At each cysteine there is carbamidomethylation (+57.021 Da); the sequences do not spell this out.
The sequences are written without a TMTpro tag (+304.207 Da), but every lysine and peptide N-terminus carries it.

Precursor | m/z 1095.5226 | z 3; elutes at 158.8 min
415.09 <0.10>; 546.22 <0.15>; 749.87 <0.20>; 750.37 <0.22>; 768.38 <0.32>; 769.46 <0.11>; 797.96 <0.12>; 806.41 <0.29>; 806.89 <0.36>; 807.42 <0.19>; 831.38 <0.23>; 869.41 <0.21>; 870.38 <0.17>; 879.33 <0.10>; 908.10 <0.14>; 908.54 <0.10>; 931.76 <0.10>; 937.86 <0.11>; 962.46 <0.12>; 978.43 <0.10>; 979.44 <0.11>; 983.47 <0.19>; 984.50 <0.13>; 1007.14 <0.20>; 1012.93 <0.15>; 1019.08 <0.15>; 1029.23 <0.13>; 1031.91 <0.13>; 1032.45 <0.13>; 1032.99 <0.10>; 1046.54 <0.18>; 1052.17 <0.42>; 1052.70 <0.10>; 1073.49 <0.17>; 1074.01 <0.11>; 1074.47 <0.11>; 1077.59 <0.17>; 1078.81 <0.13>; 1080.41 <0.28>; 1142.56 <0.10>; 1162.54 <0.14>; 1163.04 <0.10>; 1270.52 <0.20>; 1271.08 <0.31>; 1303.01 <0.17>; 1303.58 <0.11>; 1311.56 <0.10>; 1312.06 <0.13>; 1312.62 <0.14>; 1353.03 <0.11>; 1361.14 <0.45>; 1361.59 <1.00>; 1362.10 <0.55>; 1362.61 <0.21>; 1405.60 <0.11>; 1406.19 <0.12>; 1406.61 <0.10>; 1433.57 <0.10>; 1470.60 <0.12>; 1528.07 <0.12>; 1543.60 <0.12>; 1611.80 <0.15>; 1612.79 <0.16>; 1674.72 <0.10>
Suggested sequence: SYNVTNGTDNQICYQIFDTTVAEDVI
Chance of being right: 0.60
Precursor neutral mass: 3283.546 Da
Fragment assignments: y_5 546.22, y_9 962.46, b_4 768.38, b_5 869.41, b_6 983.47, b_12 1611.80, b_15^2 1031.91, b_17^2 1162.54, b_19^2 1270.52, b_22^2 1405.60, b_24^2 1528.07, b_4-18 750.37, b_20-18^2 1311.56, b_21-18^2 1361.59, b_23^2 or a_11 1470.60, b_4 13C 769.46, b_6 13C 984.50, b_12 13C 1612.79

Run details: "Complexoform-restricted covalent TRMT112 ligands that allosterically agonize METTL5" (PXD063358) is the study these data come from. Material from Homo sapiens was analysed. Proteolytic enzyme: trypsin. The spectra were recorded with CID fragmentation. Fragment m/z values are accurate only to about 0.5.